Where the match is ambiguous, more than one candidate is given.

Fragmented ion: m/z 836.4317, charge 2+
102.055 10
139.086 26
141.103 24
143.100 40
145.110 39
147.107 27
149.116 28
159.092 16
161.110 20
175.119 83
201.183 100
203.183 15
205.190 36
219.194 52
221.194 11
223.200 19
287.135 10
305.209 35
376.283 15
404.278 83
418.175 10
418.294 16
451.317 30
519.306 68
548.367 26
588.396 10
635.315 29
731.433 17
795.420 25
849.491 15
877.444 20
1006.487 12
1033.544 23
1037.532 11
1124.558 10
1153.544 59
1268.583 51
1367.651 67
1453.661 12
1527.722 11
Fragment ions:
175.12,y1 +R
635.32,y5
877.44,y7 +LE
1006.49,y8 +E
1153.54,y9 +F
1268.58,y10 +D
404.28,b1 +[iTRAQ8plex]-V
519.31,b2 +D
795.42,b4 +FE
1037.53,b6 +LE
1124.56,b7 +S
287.14,y2-NH3
418.18,y3-NH3
376.28,a1
102.06,E immonium
305.21,cleaved tag
Interpretation: [iTRAQ8plex]-VDFELESLMER (99%)
Modifications: an iTRAQ 8-plex tag on the N-terminus
Molecular formula: C66[13C]7H118N17[15N]O24S
Theoretical neutral mass: 1670.8492 Da
Precursor mass error: -0.2 ppm
Matched intensity: 44%
Cleavages seen: 7 of 10
Residues whose order the peaks leave open: L5-E6, L8-E10

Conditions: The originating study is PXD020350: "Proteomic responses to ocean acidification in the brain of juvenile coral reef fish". Species sampled: Acanthochromis polyacanthus. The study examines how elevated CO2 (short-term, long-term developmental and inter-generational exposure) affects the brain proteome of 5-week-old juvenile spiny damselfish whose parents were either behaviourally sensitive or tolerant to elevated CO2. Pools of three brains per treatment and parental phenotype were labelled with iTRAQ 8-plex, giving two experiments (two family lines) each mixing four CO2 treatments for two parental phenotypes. Experimental condition: material: whole brain; time: juvenile, 5 weeks old; extract: protein, tryptic peptides, SCX fractionated; mixed channels: control and elevated CO2 (short-term, long-term, inter-generational) for sensitive and tolerant parental phenotypes. Digest: trypsin. Instrument for these spectra: Q Exactive HF.